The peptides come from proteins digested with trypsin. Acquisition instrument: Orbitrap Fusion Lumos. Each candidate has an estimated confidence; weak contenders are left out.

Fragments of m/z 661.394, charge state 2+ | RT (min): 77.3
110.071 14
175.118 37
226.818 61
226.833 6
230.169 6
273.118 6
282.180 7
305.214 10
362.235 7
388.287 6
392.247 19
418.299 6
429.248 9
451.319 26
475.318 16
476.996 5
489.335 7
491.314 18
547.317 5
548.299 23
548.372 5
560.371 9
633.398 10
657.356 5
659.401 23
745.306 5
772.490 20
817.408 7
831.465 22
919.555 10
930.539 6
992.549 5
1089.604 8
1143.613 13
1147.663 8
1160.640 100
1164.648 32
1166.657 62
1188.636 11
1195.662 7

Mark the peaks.
y(1)+ (175.118) | y(7)+ (831.465) | y(8)+ (930.539) | b(1)+ (392.247) | b(2)+ (491.314) | b(4)+ (659.401) | b(5)+ (772.490) | b(6)+ (919.555) | b(8)+ (1147.663) | y(2)-NH3+ (273.118) | a(3)+ (560.371) | int PAI (282.180) | int PAIF (429.248) | int PAIFLD (657.356) | whole tag (305.214)

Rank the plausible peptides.
(tmtpro)-SVPAIFLDR (0.99)